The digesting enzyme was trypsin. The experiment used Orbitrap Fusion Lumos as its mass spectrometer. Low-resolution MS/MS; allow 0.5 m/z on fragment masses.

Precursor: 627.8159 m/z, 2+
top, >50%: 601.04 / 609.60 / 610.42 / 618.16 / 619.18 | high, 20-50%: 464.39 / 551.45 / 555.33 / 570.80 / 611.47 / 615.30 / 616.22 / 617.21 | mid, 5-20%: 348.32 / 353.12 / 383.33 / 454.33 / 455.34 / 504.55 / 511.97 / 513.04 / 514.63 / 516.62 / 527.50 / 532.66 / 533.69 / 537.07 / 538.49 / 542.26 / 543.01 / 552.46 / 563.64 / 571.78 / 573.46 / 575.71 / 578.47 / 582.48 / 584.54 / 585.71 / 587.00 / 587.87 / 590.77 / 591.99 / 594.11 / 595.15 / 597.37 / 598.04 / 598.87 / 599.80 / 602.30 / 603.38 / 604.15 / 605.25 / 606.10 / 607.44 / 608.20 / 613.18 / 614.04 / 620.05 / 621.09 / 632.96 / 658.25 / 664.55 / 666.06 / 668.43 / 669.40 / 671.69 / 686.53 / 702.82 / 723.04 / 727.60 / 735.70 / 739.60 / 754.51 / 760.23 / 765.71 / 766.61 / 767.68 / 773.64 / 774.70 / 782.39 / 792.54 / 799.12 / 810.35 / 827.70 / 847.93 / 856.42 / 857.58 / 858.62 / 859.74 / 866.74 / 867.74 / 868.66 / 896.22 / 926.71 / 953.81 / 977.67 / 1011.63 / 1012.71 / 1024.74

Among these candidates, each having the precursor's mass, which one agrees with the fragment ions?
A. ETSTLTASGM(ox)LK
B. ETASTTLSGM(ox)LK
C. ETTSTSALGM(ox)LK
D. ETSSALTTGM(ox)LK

Answer: B

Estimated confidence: 99%
Annotation: 464.39 y4 | 513.04 y10²⁺ | 551.45 y5 | 552.46 y5 13C | 563.64 y11²⁺ | 573.46 b6-H2O | 619.18 precursor-H2O²⁺ | 664.55 y6 | 686.53 b7-H2O | 765.71 y7 | 766.61 y7 13C | 866.74 y8 | 867.74 y8 13C | 977.67 b10-H2O | 1024.74 y10